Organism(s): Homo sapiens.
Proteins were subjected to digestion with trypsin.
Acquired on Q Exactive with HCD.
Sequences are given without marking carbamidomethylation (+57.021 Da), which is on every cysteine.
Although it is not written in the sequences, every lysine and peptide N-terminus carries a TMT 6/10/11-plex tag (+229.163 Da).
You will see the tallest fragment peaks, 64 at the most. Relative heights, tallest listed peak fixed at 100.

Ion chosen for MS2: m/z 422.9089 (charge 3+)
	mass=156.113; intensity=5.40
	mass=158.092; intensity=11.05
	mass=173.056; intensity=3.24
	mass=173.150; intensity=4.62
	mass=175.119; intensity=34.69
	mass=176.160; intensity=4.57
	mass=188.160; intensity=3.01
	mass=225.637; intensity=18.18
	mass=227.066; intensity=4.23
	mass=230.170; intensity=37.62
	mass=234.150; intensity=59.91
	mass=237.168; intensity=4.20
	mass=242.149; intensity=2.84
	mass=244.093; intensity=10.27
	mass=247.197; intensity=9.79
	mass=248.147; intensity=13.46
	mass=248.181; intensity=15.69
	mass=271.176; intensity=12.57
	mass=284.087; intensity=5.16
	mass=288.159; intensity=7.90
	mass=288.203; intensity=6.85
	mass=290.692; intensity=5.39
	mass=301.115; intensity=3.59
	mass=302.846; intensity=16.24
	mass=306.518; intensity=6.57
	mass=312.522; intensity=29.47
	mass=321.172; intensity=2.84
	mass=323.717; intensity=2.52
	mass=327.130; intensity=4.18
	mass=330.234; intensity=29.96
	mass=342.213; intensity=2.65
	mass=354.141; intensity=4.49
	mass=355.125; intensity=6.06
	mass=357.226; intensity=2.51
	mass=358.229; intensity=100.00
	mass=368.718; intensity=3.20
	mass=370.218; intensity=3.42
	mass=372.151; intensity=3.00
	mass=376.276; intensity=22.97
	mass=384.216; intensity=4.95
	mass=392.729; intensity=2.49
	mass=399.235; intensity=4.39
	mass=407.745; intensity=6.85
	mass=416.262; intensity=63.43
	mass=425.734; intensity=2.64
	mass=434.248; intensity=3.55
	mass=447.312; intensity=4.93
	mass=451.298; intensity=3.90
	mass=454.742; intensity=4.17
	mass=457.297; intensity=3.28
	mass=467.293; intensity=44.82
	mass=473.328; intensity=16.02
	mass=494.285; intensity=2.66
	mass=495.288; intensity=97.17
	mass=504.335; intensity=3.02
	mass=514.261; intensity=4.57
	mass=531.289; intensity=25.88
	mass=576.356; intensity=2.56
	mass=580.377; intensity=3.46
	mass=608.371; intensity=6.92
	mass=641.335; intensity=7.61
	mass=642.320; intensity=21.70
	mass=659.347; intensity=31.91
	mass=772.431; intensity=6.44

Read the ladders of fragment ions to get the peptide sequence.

The neutral mass of the precursor (m/z 422.9089, 3+) is 1265.705 Da.

Here is the y series, read from the C-terminus and starting from water plus a proton (19.018):
y1 175.119: +156.101 = R
y2 288.203: +113.084 = L/I
y 416.262: +128.059 = a gap consistent with Q, or A + G
y 531.289: +115.027 = D
y 659.347: +128.058 = Q
y 772.431: +113.084 = L/I
From the final y ion to the full peptide (MH+): 494.28 = a gap consistent with H + Q, after taking off the terminal +229.16

From the N-terminus, the b series, with one proton (1.007) as its origin:
b1 358.229: +357.222 = Q with the terminal +229.16
b2 495.288: +137.059 = H
b3 608.371: +113.083 = L/I

From these steps alone: QHLQD<128.059>LR. Read L as L or I.

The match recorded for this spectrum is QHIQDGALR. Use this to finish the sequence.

128.059 Da is GA, whose residues add up to 128.059.
The peptide's calculated mass is 1265.704 Da.

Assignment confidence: 0.99
Peak assignments:
158.092 y_1-NH3
173.056 int. DG
175.119 y_1
230.170 cleaved tag
242.149 int. IQ
244.093 int. QD
248.147 b_2^2
271.176 y_2-NH3
288.203 y_2
301.115 int. QDG
321.172 y_6-H2O^2
330.234 a_1
342.213 y_3-NH3
358.229 b_1
368.718 b_4^2
372.151 int. QDGA
399.235 y_4-NH3
416.262 y_4
454.742 b_6^2
467.293 a_2
495.288 b_2
514.261 y_5-NH3
531.289 y_5
580.377 a_3
608.371 b_3
641.335 y_6-H2O
642.320 y_6-NH3
659.347 y_6
772.431 y_7